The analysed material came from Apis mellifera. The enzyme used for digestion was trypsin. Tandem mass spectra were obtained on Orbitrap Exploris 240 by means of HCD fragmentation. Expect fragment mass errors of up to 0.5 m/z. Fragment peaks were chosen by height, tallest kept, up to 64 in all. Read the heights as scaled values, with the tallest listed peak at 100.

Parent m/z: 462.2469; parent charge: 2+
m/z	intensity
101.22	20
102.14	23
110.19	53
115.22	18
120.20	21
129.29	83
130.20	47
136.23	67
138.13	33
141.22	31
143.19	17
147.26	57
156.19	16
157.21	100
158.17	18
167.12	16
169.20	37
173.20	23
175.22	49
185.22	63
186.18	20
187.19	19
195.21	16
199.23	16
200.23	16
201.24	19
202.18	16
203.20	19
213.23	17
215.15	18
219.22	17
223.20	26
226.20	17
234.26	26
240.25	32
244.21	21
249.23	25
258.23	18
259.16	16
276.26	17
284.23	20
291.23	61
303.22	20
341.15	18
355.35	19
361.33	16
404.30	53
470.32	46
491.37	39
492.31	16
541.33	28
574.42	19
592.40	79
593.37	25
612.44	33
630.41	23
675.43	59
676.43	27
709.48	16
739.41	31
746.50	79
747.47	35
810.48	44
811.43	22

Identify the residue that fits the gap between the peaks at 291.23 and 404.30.
A residue mass of 113.08, that of leucine or isoleucine (L/I), matches the observed gap of 113.07.

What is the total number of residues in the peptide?
Peptide length = 9 residues.

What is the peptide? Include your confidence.
1. IAM[Oxidation]TSLGSK, very strong, 99%

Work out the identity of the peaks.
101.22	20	?
102.14	23	?
110.19	53	?
115.22	18	?
120.20	21	?
129.29	83	?
130.20	47	?
136.23	67	?
138.13	33	?
141.22	31	?
143.19	17	?
147.26	57	y1+
156.19	16	?
157.21	100	a2+
158.17	18	?
167.12	16	b2-H2O+
169.20	37	?
173.20	23	?
175.22	49	?
185.22	63	b2+
186.18	20	?
187.19	19	?
195.21	16	?
199.23	16	?
200.23	16	?
201.24	19	?
202.18	16	?
203.20	19	?
213.23	17	?
215.15	18	?
219.22	17	?
223.20	26	?
226.20	17	?
234.26	26	y2+
240.25	32	?
244.21	21	?
249.23	25	?
258.23	18	?
259.16	16	?
276.26	17	?
284.23	20	?
291.23	61	y3+
303.22	20	?
341.15	18	?
355.35	19	?
361.33	16	?
404.30	53	y4+
470.32	46	?
491.37	39	y5+
492.31	16	y5+ M+1
541.33	28	?
574.42	19	y6-H2O+
592.40	79	y6+
593.37	25	y6+ M+1
612.44	33	?
630.41	23	?
675.43	59	?
676.43	27	?
709.48	16	?
739.41	31	y7+
746.50	79	?
747.47	35	?
810.48	44	y8+
811.43	22	y8+ M+1

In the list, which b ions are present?
b2.

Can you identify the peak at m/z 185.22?
m/z 185.22: b2+, the first 2 residues (IA), charge 1+.

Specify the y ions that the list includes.
y1, y2, y3, y4, y5, y6, y7 and y8.